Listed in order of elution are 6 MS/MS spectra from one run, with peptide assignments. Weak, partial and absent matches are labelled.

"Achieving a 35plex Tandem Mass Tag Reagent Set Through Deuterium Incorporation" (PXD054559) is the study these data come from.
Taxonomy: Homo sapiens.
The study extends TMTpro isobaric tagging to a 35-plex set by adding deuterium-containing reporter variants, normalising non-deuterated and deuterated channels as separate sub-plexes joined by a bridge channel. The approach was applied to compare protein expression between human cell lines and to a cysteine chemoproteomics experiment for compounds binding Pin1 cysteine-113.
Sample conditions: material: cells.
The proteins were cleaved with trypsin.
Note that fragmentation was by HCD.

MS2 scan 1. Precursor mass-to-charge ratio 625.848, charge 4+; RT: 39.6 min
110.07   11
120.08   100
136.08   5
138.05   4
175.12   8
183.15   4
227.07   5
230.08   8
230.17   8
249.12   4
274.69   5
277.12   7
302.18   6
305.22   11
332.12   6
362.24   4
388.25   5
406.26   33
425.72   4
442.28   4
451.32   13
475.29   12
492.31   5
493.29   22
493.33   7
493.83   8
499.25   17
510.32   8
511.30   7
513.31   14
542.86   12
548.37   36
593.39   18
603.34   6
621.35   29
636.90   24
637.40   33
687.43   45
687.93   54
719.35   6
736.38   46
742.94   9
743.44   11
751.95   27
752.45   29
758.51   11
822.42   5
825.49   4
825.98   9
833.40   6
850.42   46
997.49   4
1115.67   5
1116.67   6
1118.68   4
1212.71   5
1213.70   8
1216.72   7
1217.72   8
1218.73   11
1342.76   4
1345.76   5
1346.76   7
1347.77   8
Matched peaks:
451.32  y(1) +K[+304.2071]
548.37  y(2) +P
274.69  y(2) 2+
758.51  y(4) +PI
493.33  y(6) 2+ +AR
542.86  y(7) 2+ +V
593.39  y(8) 2+ +T
636.90  y(9) 2+ +S
687.43  y(10) 2+ +T
751.95  y(11) 2+ +E
825.49  y(12) 2+ +F
406.26  b(1) +[+304.2071]-T
493.29  b(2) +S
621.35  b(3) +Q
736.38  b(4) +D
850.42  b(5) +N
997.49  b(6) +F
742.94  y(11)-H2O 2+
475.29  b(2)-H2O
603.34  b(3)-H2O
719.35  b(4)-NH3
833.40  b(5)-NH3
822.42  a(5)
230.08  internal DN
249.12  internal FE-CO
277.12  internal FE
120.08  imm. F
305.22  whole tag
493.83  y(6) 2+ 13C
637.40  y(9) 2+ 13C
687.93  y(10) 2+ 13C
743.44  y(11)-H2O 2+ 13C
752.45  y(11) 2+ 13C
Call: [+304.2071]-TSQDNFETSTVARPIPK[+304.2071] via the M+1 peak
Certainty: confident
Matched intensity: 77%
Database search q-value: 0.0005
Species: Homo sapiens

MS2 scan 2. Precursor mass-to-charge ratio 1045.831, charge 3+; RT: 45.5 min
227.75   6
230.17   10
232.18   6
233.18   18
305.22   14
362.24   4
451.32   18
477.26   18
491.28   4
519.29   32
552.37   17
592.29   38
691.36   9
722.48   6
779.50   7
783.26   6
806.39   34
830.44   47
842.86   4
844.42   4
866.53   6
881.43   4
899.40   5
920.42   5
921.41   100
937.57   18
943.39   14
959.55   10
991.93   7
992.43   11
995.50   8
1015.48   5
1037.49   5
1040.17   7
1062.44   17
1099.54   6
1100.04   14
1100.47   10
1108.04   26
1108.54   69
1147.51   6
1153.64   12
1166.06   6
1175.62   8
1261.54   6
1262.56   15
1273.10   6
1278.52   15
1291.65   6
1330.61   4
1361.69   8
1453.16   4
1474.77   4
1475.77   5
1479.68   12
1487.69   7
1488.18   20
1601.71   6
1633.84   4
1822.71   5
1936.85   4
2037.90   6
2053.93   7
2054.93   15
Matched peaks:
451.32  y(1) +K[+304.2071]
552.37  y(2) +T
722.48  y(4) +GL
779.50  y(5) +G
866.53  y(6) +S
937.57  y(7) +A
1175.62  y(9) +TD[+21.9819]
1361.69  y(11) +AD
1474.77  y(12) +L
1108.04  y(19) 2+
362.24  b(1) +[+304.2071]-G
477.26  b(2) +D
592.29  b(3) +D
691.36  b(4) +V
806.39  b(5) +D
921.41  b(6) +D
1147.51  b(8) +PE
1099.54  y(19)-NH3 2+
1040.17  prec-NH3 3+
305.22  whole tag
1100.04  y(19)-NH3 2+ 13C
1475.77  y(12) 13C
Call: [+304.2071]-GDDVDDPENQNSALADTDASGGLTK[+304.2071] and a sodium ion in place of a proton (+21.982 Da), position not fixed by the fragments
Certainty: probable
Species: Homo sapiens

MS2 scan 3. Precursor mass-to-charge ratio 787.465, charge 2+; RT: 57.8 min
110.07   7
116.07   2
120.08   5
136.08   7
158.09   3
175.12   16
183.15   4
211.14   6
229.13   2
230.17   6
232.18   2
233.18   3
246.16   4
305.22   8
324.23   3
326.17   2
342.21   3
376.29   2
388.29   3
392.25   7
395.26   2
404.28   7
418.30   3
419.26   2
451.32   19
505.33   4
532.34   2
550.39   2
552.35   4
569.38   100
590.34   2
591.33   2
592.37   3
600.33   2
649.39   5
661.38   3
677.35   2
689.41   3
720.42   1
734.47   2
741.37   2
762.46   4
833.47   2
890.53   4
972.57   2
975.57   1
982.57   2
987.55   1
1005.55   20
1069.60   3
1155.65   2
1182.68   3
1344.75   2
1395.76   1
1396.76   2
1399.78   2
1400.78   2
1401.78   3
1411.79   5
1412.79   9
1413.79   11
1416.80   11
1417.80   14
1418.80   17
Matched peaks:
175.12  y(1) +R
246.16  y(2) +A
569.38  y(5) +PII
982.57  y(9)
1069.60  y(10) +S
1182.68  y(11) +L
392.25  b(1) +[+304.2071]-S
505.33  b(2) +L
592.37  b(3) +S
649.39  b(4) +G
762.46  b(5) +L
890.53  b(6) +Q
1005.55  b(7) +D
158.09  y(1)-NH3
229.13  y(2)-NH3
342.21  y(3)-NH3
552.35  y(5)-NH3
987.55  b(7)-H2O
734.47  a(5)
183.15  internal PI-CO
211.14  internal PI
324.23  internal PII
326.17  internal DPI
395.26  internal PIIA
305.22  whole tag
Call: [+304.2071]-SLSGLQDPIIAR
Certainty: confident
Matched intensity: 55%
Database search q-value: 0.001
Species: Homo sapiens
Termini: one end was not made by the enzyme

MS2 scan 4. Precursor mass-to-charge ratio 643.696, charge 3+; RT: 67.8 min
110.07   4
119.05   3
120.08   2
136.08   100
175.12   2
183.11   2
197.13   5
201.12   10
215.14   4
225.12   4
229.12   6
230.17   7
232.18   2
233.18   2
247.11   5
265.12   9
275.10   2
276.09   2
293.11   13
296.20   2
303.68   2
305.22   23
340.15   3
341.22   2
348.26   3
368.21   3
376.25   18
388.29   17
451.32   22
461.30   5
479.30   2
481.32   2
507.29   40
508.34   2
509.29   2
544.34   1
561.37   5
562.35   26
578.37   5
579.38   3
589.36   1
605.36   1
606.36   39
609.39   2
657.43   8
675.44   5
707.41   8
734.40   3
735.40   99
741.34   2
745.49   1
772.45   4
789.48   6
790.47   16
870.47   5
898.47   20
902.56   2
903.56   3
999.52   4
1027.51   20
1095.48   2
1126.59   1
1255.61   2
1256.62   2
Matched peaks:
451.32  y(1) +K[+304.2071]
579.38  y(2) +Q
789.48  y(4) +D[-18.0106]L
902.56  y(5) +I
376.25  b(1) +[+304.2071]-A
507.29  b(2) +M
606.36  b(3) +V
735.40  b(4) +E
898.47  b(5) +Y
1027.51  b(6) +E
561.37  y(2)-H2O
562.35  y(2)-NH3
675.44  y(3)-NH3
772.45  y(4)-NH3
348.26  a(1)
479.30  a(2)
578.37  a(3)
707.41  a(4)
870.47  a(5)
999.52  a(6)
201.12  internal VE-CO
229.12  internal VE
265.12  internal EY-CO
275.10  internal EY-H2O
293.11  internal EY
340.15  internal EID[-18.0106]
136.08  imm. Y
305.22  whole tag
Call: [+304.2071]-AMVEYEID[-18.0106]LQK[+304.2071]
Certainty: likely

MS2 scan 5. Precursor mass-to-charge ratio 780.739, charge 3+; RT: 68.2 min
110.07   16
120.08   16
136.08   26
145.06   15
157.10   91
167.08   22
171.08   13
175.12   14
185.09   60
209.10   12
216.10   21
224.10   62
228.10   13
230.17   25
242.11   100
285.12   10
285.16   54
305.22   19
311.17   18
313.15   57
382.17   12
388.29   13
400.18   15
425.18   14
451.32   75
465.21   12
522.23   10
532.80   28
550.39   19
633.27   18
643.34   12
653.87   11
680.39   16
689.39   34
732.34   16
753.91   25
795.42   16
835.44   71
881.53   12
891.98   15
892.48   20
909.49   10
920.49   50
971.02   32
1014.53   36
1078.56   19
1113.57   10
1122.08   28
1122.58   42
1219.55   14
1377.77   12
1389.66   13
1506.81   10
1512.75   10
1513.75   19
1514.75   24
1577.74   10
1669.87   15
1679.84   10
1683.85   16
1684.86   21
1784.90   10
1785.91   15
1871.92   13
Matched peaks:
175.12  y(1) +R
653.87  y(8) 2+
1377.77  y(9) +A
689.39  y(9) 2+
1506.81  y(10) +E
753.91  y(10) 2+
1669.87  y(11) +Y
835.44  y(11) 2+
1784.90  y(12) +D
1219.55  b(7)
680.39  y(9)-H2O 2+
909.49  b(10)-H2O 2+
136.08  imm. Y
1785.91  y(12) 13C
Call: [+304.2071]-SYDYEAWAK[+304.2071]LDVDR via the M+1 peak
Certainty: probable
Matched intensity: 18%
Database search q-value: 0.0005
Species: Homo sapiens

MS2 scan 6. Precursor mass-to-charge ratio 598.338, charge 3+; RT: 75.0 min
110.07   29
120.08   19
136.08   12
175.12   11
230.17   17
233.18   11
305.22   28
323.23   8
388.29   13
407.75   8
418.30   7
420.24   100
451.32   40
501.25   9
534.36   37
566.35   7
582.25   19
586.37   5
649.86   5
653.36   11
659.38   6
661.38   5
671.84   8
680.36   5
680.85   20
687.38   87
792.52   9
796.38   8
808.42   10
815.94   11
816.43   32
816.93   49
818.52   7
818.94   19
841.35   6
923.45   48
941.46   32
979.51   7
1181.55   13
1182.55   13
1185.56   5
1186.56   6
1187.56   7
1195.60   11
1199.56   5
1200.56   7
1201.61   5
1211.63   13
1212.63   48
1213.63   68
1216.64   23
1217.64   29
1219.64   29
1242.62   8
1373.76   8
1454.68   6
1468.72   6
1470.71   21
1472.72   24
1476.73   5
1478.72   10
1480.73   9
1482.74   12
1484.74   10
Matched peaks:
451.32  y(1) +K[+304.2071]
566.35  y(2) +D
792.52  y(4) +LI
1373.76  y(9)
687.38  y(9) 2+
420.24  b(1) +[+304.2071]-D
680.36  b(3) +PY
582.25  internal PYALD[+21.9819]
136.08  imm. Y
305.22  whole tag
Call: [+304.2071]-DPYALDLIDK[+304.2071] with a sodium ion in place of a proton (+21.982 Da) (unlocalised)
Certainty: probable
Species: Homo sapiens